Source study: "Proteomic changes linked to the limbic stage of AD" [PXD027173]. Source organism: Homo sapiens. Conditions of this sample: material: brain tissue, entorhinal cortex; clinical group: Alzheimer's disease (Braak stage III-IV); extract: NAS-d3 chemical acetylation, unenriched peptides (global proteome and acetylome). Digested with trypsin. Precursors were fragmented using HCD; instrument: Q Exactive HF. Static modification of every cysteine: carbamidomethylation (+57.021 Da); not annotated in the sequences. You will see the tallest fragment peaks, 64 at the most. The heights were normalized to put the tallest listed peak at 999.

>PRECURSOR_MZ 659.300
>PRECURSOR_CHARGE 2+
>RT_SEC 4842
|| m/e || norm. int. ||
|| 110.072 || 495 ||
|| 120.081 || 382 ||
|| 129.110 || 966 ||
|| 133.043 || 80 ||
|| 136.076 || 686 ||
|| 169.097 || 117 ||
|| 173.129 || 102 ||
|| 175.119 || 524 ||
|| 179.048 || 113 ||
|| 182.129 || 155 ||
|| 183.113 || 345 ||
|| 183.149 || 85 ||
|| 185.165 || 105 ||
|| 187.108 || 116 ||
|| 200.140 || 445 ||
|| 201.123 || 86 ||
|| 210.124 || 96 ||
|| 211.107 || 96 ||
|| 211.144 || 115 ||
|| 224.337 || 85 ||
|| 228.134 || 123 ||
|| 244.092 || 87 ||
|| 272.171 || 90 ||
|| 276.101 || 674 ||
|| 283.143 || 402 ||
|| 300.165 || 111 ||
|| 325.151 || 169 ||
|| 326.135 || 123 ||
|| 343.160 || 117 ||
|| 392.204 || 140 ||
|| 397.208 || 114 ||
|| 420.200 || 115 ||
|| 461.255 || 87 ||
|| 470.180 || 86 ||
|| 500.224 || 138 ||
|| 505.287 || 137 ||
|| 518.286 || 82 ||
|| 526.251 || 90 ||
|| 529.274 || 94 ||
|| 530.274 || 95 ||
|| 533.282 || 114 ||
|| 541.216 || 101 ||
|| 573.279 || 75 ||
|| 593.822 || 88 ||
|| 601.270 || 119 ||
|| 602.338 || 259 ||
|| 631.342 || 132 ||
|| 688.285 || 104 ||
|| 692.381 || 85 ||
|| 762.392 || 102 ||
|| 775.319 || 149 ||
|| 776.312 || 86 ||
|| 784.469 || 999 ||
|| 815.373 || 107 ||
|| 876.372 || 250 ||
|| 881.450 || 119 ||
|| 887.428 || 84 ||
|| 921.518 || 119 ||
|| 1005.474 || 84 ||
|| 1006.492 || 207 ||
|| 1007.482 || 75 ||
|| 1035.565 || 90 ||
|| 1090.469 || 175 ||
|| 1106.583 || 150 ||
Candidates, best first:
#1 QVDVTSFAGHPC (0.99)
Explained intensity: 33%; Backbone bonds with an ion: 9 of 11; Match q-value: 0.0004; Protein match: Agrin (AGRN, O00468); Cleavage: one end was not made by the enzyme; Stretches of unproven order: Q1-V2, G9-H10
Assignments:
mz,ion
179.048,y(1)
276.101,y(2)
470.180,y(4)
541.216,y(5)
688.285,y(6)
775.319,y(7)
876.372,y(8)
1090.469,y(10)
228.134,b(2)
343.160,b(3)
210.124,b(2)-H2O
211.107,b(2)-NH3
325.151,b(3)-H2O
326.135,b(3)-NH3
526.251,b(5)-NH3
887.428,b(9)-H2O
200.140,a(2)
110.072,imm H
120.081,imm F
133.043,imm C(cam)